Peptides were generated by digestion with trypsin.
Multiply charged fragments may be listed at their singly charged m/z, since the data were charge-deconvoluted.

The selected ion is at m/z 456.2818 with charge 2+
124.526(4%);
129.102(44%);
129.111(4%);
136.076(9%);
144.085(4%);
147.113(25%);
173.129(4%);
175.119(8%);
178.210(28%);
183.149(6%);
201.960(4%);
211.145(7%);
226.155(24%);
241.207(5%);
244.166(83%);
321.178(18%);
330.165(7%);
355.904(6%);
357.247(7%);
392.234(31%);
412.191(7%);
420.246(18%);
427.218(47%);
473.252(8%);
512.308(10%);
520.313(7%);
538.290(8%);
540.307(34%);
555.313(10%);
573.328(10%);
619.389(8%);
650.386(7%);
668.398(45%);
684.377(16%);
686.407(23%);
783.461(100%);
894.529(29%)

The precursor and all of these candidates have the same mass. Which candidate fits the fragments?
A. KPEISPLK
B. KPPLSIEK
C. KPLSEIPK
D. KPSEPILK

Answer: C (KPLSEIPK). Ion types: b and y; matched: 7 for A, 5 for B, 10 for C and 5 for D.

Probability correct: 99%
Fragment ions: 147.113 = y1 | 244.166 = y2 | 357.247 = y3 | 573.328 = y5 | 686.407 = y6 | 783.461 = y7 | 392.234 = y7 2+ | 226.155 = b2 | 555.313 = b5 | 668.398 = b6 | 129.102 = y1-H2O | 538.290 = b5-NH3 | 650.386 = b6-H2O | 183.149 = internal PL-CO | 211.145 = internal PL | 330.165 = internal LSE | 427.218 = internal PLSE | 540.307 = internal PLSEI